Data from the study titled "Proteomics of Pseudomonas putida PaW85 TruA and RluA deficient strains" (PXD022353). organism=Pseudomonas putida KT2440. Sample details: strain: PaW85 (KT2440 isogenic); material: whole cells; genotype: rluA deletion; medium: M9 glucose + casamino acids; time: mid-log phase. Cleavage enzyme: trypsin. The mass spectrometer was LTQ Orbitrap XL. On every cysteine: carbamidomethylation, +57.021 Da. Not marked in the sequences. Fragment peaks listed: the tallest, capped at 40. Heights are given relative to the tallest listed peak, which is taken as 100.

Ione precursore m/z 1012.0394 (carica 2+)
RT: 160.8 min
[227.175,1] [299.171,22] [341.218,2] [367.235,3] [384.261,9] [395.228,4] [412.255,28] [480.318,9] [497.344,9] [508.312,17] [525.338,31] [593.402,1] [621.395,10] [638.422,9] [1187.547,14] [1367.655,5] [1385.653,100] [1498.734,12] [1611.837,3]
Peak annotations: [(1187.547, "y11"), (1385.653, "y13 +PT"), (1498.734, "y14 +I"), (299.171, "b3 +LAN"), (412.255, "b4 +I"), (525.338, "b5 +L"), (638.422, "b6 +I"), (395.228, "b4-NH3"), (508.312, "b5-NH3"), (621.395, "b6-NH3"), (384.261, "a4"), (497.344, "a5"), (227.175, "IL internal"), (341.218, "NIL internal")]
Suggested sequence: LANILIPTPEAANSDDIQK 90%
Modifications: none; Error: +0.5 ppm; Matched intensity: 93%; Bonds covered: 5 of 18; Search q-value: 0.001; From protein: Chaperone SurA (surA, Q88QT4); Protein positions: 169-187